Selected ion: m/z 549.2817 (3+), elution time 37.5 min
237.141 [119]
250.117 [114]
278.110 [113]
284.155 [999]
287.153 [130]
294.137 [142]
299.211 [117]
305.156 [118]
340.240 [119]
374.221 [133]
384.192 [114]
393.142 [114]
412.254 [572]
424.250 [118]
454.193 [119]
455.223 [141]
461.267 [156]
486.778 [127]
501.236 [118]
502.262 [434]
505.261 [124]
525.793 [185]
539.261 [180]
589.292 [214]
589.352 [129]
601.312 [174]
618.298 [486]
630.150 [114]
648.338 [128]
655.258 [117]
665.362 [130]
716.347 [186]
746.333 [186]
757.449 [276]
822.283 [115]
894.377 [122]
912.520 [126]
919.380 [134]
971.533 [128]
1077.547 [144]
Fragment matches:
284.155 → y(3) +PPA
412.254 → y(4) +K
502.262 → PKFE internal
Top hit: FEDPKFEVIEKPPA (prob. 0.60) / anything else (prob. 0.40)

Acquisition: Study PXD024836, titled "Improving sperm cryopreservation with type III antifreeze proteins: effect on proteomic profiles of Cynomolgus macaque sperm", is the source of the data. Protease for the digest: trypsin. The data come from timsTOF Pro.